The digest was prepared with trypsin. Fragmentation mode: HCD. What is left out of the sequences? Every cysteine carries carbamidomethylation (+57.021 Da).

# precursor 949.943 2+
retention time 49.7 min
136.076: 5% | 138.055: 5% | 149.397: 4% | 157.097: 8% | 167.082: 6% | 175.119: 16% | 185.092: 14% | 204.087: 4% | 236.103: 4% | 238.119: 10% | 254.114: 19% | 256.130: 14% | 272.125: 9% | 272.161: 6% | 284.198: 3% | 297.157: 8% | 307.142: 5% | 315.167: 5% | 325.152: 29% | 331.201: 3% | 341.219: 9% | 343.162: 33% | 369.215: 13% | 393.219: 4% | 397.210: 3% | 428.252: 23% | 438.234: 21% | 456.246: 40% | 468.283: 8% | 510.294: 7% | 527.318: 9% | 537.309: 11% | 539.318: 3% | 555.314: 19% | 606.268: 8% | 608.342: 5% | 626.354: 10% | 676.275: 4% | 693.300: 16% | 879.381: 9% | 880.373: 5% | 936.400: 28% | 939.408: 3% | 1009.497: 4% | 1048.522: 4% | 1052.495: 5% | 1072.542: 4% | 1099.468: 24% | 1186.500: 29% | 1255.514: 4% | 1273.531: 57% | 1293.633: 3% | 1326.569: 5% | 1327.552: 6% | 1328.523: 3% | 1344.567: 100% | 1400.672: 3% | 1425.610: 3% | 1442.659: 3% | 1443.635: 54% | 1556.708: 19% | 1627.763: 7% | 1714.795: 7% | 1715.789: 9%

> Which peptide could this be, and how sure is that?
SPSALVASSYGWSGNMER
Assignment confidence: confident, 99%

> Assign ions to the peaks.
imm. Y 136.076, a2 157.097, b2-H2O 167.082, y1 175.119, b2 185.092, int. PSA-H2O 238.119, b3-H2O 254.114, int. PSA 256.130, b3 272.125, int. SAL 272.161, int. ALV 284.198, a4 315.167, b4-H2O 325.152, b4 343.162, int. PSAL 369.215, a5 428.252, b5-H2O 438.234, b5 456.246, int. PSALV 468.283, a6 527.318, b6-H2O 537.309, int. PSALVA 539.318, b6 555.314, y5 606.268, b7-H2O 608.342, b7 626.354, y6-NH3 676.275, y6 693.300, y7 879.381, y8 936.400, y9 1099.468, y10 1186.500, y11-H2O 1255.514, y11 1273.531, y12-H2O 1326.569, y12-NH3 1327.552, y12 1344.567, y13 1443.635, y14 1556.708, y15 1627.763, y16 1714.795, y16 isotope 1715.789

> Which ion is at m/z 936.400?
m/z 936.400 is y8: the last 8 residues (GWSGNMER), charge 1+.

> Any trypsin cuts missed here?
There are none.